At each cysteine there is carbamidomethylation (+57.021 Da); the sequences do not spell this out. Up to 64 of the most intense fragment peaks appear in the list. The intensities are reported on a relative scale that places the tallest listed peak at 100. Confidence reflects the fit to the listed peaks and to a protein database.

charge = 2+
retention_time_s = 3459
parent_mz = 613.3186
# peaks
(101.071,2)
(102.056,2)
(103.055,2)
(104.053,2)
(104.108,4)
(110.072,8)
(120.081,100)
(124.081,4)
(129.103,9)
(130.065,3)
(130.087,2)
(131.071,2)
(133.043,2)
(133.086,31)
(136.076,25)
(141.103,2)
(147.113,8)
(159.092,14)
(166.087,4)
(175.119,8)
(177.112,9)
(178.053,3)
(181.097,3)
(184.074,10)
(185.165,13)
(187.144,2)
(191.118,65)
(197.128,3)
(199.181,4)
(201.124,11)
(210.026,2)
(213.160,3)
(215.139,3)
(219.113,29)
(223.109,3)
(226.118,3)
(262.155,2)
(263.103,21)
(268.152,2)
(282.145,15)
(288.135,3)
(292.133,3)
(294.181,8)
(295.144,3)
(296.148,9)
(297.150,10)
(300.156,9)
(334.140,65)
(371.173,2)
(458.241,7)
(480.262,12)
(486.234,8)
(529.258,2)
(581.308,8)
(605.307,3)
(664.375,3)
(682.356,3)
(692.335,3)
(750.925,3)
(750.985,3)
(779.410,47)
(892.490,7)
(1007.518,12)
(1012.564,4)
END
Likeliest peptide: AFDLPTTWFK - near certain
Modifications: none | Calculated mass: 1224.6179 Da | Precursor mass error: +3.9 ppm | Explained intensity: 66% | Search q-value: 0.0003 | Measured neutral mass: 1224.623 Da
Matched peaks: y1 = 147.113 | y2 = 294.181 | y3 = 480.262 | y4 = 581.308 | y5 = 682.356 | y6 = 779.410 | y7 = 892.490 | y8 = 1007.518 | b2 = 219.113 | b3 = 334.140 | y1-H2O = 129.103 | y1-NH3 = 130.087 | a2 = 191.118 | internal-FD = 263.103 | internal-PTT-H2O = 282.145 | internal-TW = 288.135 | internal-PTT = 300.156 | internal-PTTW = 486.234 | imm(F) = 120.081 | imm(W) = 159.092

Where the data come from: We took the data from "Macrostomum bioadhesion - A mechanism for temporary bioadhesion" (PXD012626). The material is from Macrostomum lignano. Proteins were proteolysed with trypsin. The peptide ions were fragmented by HCD; the mass spectrometer was Q Exactive.